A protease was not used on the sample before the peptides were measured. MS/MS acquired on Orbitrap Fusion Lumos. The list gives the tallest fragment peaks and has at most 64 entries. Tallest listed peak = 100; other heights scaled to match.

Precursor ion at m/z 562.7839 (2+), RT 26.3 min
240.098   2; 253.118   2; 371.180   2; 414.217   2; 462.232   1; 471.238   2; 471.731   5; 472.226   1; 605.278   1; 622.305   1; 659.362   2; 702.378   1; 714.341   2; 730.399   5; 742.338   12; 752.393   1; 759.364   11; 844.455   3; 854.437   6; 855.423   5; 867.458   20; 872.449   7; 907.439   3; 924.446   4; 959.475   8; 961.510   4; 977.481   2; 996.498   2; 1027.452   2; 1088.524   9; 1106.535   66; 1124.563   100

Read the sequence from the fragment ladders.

A precursor at m/z 562.7839 with charge 2+ means a neutral mass of 1123.553 Da.

y series, reading in from the C-terminus, initial value water plus a proton (19.018):
y2 253.118: +234.100 = a gap (could be A + Y, or F + S, or H + P, in either order)
y 659.362: +406.244 = a gap, left open
y 730.399: +71.037 = A
y 867.458: +137.059 = H
y 996.498: +129.040 = E
From the end of the y ladder to the whole peptide (MH+): 128.06 = Q

b-ion ladder, read starting at the N-terminus, from a single proton (1.007):
b 622.305: +621.298 = a gap, left open
b 759.364: +137.059 = H
b 872.449: +113.085 = L/I
b 959.475: +87.026 = S
Gap from the last b ion to MH+ - H2O: 147.07 = F

Joining the ladders at b 622.305 and y 659.362: 156.10 = R

For the matched peptide, QEHARHISF, the calculated mass is 1123.552 Da. Telling L from I takes more than these masses.

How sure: very high, 99%
Interpreted peaks:
mz,ion
240.098,b2-H2O
253.118,y2
371.180,b6-H2O 2+
471.238,b8-H2O 2+
471.731,b8-NH3 2+
605.278,b5-NH3
622.305,b5
659.362,y5
730.399,y6
742.338,b6-NH3
759.364,b6
844.455,a7
854.437,b7-H2O
855.423,b7-NH3
867.458,y7
872.449,b7
959.475,b8
996.498,y8
1124.563,parent